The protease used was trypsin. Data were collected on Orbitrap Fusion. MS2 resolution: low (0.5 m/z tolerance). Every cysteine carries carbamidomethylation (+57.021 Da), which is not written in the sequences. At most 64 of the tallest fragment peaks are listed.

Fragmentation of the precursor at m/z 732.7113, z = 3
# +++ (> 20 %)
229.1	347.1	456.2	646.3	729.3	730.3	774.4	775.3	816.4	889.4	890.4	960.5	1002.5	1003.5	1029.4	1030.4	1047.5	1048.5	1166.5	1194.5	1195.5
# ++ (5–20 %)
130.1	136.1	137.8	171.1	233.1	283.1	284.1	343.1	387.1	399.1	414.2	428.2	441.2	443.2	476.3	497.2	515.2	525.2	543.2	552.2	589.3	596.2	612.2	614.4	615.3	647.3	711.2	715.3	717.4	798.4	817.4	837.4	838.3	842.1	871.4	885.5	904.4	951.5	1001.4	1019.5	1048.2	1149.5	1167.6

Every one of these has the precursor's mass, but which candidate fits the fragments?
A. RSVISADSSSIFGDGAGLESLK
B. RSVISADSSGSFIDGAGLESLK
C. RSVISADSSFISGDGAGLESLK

Candidate B. Compare the matched b and y ions: 18 for A, 21 for B and 17 for C.

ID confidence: confident
Ions assigned: 347.1: y3, 476.3: y4, 589.3: y5, 646.3: y6, 717.4: y7, 774.4: y8, 889.4: y9, 1002.5: y10, 1149.5: y11, 343.1: b3, 456.2: b4, 543.2: b5, 614.4: b6, 729.3: b7, 816.4: b8, 1047.5: b11, 1194.5: b12, 525.2: b5-H2O, 596.2: b6-H2O, 798.4: b8-H2O, 885.5: b9-H2O, 1029.4: b11-H2O, 428.2: a4, 515.2: a5 or b11-H2O^2+, 871.4: y9-H2O or y18^2+, 730.3: b7 iso1, 775.3: y8 iso1, 817.4: b8 iso1, 890.4: y9 iso1, 1003.5: y10 iso1, 1030.4: b11-H2O iso1, 1195.5: b12 iso1